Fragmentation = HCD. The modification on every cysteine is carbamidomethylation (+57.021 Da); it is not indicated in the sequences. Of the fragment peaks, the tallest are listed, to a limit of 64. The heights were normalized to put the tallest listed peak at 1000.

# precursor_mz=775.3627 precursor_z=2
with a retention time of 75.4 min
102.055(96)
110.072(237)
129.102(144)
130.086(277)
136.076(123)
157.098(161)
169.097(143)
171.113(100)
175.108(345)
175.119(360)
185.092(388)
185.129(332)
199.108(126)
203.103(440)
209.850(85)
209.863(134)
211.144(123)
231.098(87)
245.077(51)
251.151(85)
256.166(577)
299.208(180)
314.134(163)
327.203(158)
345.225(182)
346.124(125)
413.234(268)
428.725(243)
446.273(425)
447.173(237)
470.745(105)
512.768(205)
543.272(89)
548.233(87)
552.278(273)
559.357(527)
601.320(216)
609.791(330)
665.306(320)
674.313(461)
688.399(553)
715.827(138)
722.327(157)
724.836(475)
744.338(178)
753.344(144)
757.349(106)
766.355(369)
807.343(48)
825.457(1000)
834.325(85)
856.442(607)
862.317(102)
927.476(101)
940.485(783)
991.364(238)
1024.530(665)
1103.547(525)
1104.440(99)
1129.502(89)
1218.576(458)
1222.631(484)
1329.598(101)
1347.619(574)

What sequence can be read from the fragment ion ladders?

Precursor (2+) at m/z 775.3627: neutral mass 1548.711 Da.

For the y series, read from the C-terminus and start from water plus a proton (19.018):
y1 175.119: +156.101 = R
y3 345.225: +170.106 = a mass that would fit A + V, or G + L/I
y4 446.273: +101.048 = T
y5 559.357: +113.084 = L/I
y6 688.399: +129.042 = E
y7 825.457: +137.058 = H
y8 940.485: +115.028 = D
y9 1103.547: +163.062 = Y
y10 1218.576: +115.029 = D
y11 1347.619: +129.043 = E
Mass difference, last y ion to MH+: 202.10 = perhaps T + T

The b series goes from the N-terminus, and its starting value is a proton (1.007):
b2 203.103: +202.096 = a mass that would fit A + M, or T + T
b4 447.173: +244.070 = a mass that would fit D + E, or M(+15.99) + P
b? 862.317: +415.144 = residues left unassigned
b? 991.364: +129.047 = E
b? 1104.440: +113.076 = L/I

Putting the steps together: {202.096}EDYDHELT{170.106}R. This is not a full sequence. L stands for leucine or isoleucine, which have the same mass.

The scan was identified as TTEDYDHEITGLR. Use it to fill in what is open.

TT accounts for the 202.096 gap (calc. 202.095).
GL accounts for the 170.106 gap (calc. 170.106).
Its calculated mass is 1548.706 Da, and the precursor gives 1548.711.

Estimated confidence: 0.99
Interpreted peaks: 102.055: immonium E, 110.072: immonium H, 136.076: immonium Y, 171.113: int(GL), 175.108: a2, 175.119: y1, 185.092: b2-H2O, 203.103: b2, 231.098: int(TE), 245.077: int(ED), 314.134: b3-H2O, 345.225: y3, 346.124: int(TED), 413.234: y7(2+), 446.273: y4, 447.173: b4, 470.745: y8(2+), 543.272: y9-H2O(2+), 552.278: y9(2+), 559.357: y5, 609.791: y10(2+), 665.306: y11-H2O(2+), 674.313: y11(2+), 688.399: y6, 715.827: y12-H2O(2+), 724.836: y12(2+), 766.355: precursor-H2O(2+), 825.457: y7, 834.325: a7, 862.317: b7, 940.485: y8, 991.364: b8, 1103.547: y9, 1104.440: b9, 1218.576: y10, 1329.598: y11-H2O, 1347.619: y11